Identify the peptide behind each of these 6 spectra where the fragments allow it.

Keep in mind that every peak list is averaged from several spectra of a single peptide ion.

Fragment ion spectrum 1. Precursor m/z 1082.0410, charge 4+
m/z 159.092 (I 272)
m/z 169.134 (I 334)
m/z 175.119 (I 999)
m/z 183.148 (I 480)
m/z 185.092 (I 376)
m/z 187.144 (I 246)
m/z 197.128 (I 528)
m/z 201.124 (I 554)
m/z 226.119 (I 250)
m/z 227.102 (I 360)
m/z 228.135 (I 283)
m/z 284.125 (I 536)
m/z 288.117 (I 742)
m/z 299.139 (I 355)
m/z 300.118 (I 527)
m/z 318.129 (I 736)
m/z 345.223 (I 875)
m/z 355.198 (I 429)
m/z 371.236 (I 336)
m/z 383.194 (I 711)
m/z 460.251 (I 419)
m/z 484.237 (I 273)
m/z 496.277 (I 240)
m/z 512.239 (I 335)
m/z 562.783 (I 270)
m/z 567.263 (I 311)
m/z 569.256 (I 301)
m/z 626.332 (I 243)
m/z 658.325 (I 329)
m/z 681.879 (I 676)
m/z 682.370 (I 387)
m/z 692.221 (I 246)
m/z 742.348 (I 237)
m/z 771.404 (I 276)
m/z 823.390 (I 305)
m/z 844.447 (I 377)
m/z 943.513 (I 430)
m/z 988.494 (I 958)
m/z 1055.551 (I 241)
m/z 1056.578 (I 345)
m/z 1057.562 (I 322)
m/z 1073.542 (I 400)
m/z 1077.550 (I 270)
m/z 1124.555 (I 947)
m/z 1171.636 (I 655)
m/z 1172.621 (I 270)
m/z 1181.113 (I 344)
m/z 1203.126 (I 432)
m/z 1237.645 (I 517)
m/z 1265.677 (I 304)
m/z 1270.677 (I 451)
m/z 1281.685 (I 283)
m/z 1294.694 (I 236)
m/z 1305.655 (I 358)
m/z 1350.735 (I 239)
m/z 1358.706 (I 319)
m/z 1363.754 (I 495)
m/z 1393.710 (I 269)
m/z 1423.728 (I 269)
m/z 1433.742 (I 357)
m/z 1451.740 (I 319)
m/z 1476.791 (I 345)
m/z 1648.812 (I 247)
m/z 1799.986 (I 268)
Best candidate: TTDVTGTIELPEGVEMVMPGDN(+0.98)IKM(+15.99)VVTLIHPIAMDDGLR
Probability correct: 25%
Also possible: TTDVTGTIELPEGVEMVM(+15.99)PGDN(+0.98)IKMVVTLIHPIAMDDGLR (20%); TTDVTGTIELPEGVEM(+15.99)VMPGDN(+0.98)IKMVVTLIHPIAMDDGLR (15%); none of these (40%)
Same sequence; the site is what is uncertain.
Annotation for the leading candidate:
- y1, 175.12
- y3, 345.22
- y4, 460.25
- y10, 1124.56
- y10^2+, 562.78
- y11, 1237.65
- y12, 1350.74
- y13, 1451.74
- b3, 318.13
- y13-H2O, 1433.74
- y22-NH3^2+, 1203.13
- b2-H2O, 185.09
- b3-H2O, 300.12
- b7-H2O, 658.33
- b8-H2O, 771.40
- precursor-H2O^4+, 1077.55
- internal PEG, 284.13
- internal PEGV, 383.19
- internal PEGVE, 512.24

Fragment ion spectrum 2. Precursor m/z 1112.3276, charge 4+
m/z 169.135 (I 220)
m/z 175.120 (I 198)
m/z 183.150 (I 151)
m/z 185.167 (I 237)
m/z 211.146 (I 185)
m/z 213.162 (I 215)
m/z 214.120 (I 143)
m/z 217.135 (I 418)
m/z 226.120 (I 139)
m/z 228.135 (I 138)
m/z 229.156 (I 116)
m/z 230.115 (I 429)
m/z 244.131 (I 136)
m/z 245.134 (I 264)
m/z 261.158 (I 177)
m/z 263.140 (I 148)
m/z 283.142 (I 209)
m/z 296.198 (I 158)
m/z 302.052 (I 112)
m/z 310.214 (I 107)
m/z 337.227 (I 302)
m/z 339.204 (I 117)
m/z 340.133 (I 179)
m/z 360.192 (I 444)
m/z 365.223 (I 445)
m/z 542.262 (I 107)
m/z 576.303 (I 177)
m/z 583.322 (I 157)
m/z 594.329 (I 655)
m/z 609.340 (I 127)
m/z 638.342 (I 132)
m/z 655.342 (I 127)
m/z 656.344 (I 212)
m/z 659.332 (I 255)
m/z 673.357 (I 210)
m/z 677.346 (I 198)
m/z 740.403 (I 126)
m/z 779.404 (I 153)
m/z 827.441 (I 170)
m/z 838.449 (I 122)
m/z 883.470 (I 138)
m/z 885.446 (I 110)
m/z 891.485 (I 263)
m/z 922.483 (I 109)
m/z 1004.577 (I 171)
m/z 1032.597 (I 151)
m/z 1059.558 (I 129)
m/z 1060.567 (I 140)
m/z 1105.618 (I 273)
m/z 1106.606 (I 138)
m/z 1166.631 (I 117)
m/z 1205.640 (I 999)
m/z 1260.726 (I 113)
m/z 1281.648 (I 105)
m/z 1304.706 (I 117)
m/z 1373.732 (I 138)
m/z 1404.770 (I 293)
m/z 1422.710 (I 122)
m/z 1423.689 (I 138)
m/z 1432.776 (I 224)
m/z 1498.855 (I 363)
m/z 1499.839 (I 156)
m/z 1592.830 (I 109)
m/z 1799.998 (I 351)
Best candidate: TQTTQLSTGGQQLN(+0.98)VSGISGPVAAYSVPANIGELTLTLTSEVNK
Probability correct: 80%
Also possible: TQTTQLSTGGQQLNVSGISGPVAAYSVPAN(+0.98)IGELTLTLTSEVNK (10%)
Same sequence; the site is what is uncertain.
Annotation for the leading candidate:
- y2, 261.16
- y5, 576.30
- y6, 677.35
- y8, 891.49
- y9, 1004.58
- y10, 1105.62
- y13, 1404.77
- y17, 1800.00
- b2, 230.12
- b6, 673.36
- y2-NH3, 244.13
- y14-H2O, 1499.84
- b5-H2O, 542.26
- b6-H2O, 655.34
- internal PAN, 283.14
- internal PVAA, 339.20
- y10 isotope, 1106.61

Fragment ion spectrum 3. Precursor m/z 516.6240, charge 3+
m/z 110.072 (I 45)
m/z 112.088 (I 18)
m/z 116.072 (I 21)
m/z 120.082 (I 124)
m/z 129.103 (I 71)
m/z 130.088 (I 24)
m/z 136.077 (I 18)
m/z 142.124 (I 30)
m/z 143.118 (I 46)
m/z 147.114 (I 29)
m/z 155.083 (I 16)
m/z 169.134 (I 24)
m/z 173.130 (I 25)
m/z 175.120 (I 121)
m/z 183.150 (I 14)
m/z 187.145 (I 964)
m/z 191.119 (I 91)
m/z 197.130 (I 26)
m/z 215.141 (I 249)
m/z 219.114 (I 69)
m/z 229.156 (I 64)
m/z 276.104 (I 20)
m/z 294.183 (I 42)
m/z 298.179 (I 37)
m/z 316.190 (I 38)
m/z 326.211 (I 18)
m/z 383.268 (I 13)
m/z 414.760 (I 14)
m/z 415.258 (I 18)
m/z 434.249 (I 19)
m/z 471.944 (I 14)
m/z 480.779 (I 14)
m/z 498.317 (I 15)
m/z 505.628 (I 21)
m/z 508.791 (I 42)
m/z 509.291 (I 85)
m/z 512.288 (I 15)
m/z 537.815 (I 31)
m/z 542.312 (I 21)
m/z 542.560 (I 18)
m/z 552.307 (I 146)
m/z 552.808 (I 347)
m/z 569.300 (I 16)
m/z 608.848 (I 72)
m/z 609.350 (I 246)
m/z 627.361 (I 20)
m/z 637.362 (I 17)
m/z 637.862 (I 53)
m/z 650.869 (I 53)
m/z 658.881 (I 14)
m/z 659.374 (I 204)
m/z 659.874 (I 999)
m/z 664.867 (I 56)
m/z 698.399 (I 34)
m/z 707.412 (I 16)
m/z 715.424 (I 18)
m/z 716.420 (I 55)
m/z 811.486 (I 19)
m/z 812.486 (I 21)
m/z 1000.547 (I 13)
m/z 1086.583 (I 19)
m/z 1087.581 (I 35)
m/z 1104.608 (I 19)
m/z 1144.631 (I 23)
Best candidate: TLTLSGM(+15.99)LAEAIRR
Probability correct: 90%
Also possible: n/a
PTMs: oxidation on M7 | Calculated mass: 1546.8501 Da
Annotation:
- y1, 175.12
- y6, 715.42
- y7^2+, 414.76
- b2, 215.14
- b3, 316.19
- y4-NH3, 498.32
- y5-NH3, 627.36
- y6-NH3, 698.40
- y7-NH3, 811.49
- b2-H2O, 197.13
- b3-H2O, 298.18
- a2, 187.15
- internal LTLS, 415.26
- immonium R-NH3, 112.09

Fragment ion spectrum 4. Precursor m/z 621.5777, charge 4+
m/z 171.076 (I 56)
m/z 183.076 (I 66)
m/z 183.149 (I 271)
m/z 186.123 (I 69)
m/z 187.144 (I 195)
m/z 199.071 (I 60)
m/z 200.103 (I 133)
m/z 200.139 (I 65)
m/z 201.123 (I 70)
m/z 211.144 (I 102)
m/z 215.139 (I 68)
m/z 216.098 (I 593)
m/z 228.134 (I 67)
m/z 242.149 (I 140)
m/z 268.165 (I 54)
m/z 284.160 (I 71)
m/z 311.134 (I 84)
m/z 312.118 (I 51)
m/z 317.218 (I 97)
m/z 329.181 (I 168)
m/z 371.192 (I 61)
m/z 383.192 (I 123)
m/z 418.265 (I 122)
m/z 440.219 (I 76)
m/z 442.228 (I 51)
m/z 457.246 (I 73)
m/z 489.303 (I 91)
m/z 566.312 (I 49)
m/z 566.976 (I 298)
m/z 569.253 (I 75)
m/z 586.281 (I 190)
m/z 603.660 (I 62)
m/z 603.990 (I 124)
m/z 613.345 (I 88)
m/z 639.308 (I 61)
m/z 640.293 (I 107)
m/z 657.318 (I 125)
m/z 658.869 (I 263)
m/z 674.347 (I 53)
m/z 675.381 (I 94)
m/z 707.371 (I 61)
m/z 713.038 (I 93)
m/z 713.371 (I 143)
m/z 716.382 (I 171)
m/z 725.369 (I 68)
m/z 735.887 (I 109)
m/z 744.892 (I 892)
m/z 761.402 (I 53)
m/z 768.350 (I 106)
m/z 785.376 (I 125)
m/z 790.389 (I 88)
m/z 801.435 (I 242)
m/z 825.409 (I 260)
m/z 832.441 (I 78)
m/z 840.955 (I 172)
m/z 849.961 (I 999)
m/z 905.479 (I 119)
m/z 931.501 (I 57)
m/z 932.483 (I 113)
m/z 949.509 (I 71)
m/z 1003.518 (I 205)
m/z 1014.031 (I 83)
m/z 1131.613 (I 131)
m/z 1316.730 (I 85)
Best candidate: TNLQEAQPLGN(+0.98)GKKAEQWATGLK
Probability correct: 99%
Also possible: n/a
PTMs: deamidation on N11 | Calculated mass: 2482.2816 Da
Annotation:
- y3, 317.22
- y4, 418.27
- y5, 489.30
- y6, 675.38
- y8, 932.48
- y9, 1003.52
- y10, 1131.61
- y10^2+, 566.31
- y12, 1316.73
- y12^2+, 658.87
- y13^2+, 716.38
- y14^2+, 744.89
- y15^2+, 801.44
- y16^2+, 849.96
- y16^3+, 566.98
- y18^2+, 949.51
- y19^2+, 1014.03
- b2, 216.10
- b3, 329.18
- b5, 586.28
- b6, 657.32
- b7, 785.38
- y4-NH3^2+, 201.12
- y13-H2O^2+, 707.37
- y14-H2O^2+, 735.89
- y17-NH3^2+, 905.48
- b2-NH3, 199.07
- b5-NH3, 569.25
- b6-H2O, 639.31
- b6-NH3, 640.29
- b7-NH3, 768.35
- internal PL-CO, 183.15
- internal GK, 186.12
- internal AQ, 200.10
- internal KA, 200.14
- internal PL, 211.14
- internal NL, 228.13
- internal LQ, 242.15
- internal PLG, 268.17
- internal LQE, 371.19
- internal PLGN(+0.98), 383.19
- internal PLGN(+0.98)G, 440.22
- internal LQEA, 442.23
- internal KAEQ, 457.25

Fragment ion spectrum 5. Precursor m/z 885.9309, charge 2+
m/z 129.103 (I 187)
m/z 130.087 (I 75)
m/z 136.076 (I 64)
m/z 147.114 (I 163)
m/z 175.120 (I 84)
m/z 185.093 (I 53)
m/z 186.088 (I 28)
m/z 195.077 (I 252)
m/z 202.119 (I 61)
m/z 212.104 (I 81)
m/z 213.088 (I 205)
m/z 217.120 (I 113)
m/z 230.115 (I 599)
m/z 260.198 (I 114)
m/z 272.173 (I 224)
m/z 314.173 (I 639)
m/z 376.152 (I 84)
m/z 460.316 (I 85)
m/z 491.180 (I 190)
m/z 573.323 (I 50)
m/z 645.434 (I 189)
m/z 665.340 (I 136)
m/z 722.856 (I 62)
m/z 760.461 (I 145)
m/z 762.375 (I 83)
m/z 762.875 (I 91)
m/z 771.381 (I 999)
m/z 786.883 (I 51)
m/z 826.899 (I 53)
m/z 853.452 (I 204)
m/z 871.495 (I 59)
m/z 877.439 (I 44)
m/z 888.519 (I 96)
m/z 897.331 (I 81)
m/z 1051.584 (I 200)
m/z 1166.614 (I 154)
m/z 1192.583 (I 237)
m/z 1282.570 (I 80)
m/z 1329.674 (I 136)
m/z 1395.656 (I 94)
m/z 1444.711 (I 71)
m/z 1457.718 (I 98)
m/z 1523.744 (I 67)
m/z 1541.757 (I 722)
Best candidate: TQPDYDYQDGKSILK
Probability correct: 99%
Also possible: n/a
PTMs: none | Calculated mass: 1769.8472 Da
Annotation:
- y1, 147.11
- y2, 260.20
- y4, 460.32
- y6, 645.43
- y7, 760.46
- y8, 888.52
- y9, 1051.58
- y10, 1166.61
- y11, 1329.67
- y11^2+, 665.34
- y12, 1444.71
- y12^2+, 722.86
- y13, 1541.76
- y13^2+, 771.38
- b2, 230.12
- y1-H2O, 129.10
- y1-NH3, 130.09
- y8-NH3, 871.50
- y13-H2O, 1523.74
- y13-H2O^2+, 762.38
- y13-NH3^2+, 762.88
- y14-NH3^2+, 826.90
- b2-H2O, 212.10
- b2-NH3, 213.09
- a2, 202.12
- internal PDY, 376.15
- internal PDYD, 491.18
- immonium Y, 136.08

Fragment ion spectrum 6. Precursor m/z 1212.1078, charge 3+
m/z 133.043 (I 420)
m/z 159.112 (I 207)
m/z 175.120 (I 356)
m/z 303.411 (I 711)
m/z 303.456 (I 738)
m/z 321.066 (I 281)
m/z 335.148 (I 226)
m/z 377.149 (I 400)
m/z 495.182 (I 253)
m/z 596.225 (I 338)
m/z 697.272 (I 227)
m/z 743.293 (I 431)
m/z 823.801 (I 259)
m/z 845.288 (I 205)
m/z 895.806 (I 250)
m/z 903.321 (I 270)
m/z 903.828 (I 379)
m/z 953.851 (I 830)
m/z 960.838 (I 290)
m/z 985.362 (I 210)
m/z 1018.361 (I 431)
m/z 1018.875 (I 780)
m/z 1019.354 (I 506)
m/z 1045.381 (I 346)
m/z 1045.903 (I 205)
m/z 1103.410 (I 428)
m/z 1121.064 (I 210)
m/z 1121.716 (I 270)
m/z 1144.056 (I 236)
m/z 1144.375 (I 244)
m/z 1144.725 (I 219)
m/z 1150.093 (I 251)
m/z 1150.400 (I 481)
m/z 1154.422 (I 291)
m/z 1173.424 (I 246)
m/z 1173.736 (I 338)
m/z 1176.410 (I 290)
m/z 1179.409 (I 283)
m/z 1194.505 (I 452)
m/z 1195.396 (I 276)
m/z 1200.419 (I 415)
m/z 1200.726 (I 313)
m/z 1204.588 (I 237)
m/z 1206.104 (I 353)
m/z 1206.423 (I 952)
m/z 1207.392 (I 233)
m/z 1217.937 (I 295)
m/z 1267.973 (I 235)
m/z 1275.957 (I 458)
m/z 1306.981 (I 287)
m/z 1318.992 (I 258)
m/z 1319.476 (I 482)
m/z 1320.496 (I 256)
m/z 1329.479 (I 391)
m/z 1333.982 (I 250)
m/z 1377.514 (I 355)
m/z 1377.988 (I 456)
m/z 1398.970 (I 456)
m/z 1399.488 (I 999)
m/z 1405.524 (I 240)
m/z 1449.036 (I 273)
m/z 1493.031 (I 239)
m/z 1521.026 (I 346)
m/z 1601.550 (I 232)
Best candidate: SSC(+57.02)C(+57.02)GSVSSEQSC(+57.02)GLENC(+57.02)C(+57.02)RPSC(+57.02)C(+57.02)QTTC(+57.02)C(+57.02)R
Probability correct: 90%
Also possible: n/a
PTMs: carbamidomethylation on C3, carbamidomethylation on C4, carbamidomethylation on C13, carbamidomethylation on C18, carbamidomethylation on C19, carbamidomethylation on C23, carbamidomethylation on C24, carbamidomethylation on C28 and carbamidomethylation on C29 | Calculated mass: 3633.3016 Da
Annotation:
- y1, 175.12
- y2, 335.15
- y3, 495.18
- y4, 596.23
- y5, 697.27
- y7, 985.36
- y10, 1329.48
- y11^2+, 743.29
- y13^2+, 903.32
- y23^2+, 1449.04
- precursor-H2O^3+, 1206.10
- precursor-NH3^3+, 1206.42
- immonium C(cam), 133.04
- y13^2+ isotope, 903.83

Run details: Source organism: Escherichia coli. Fragmentation method: HCD.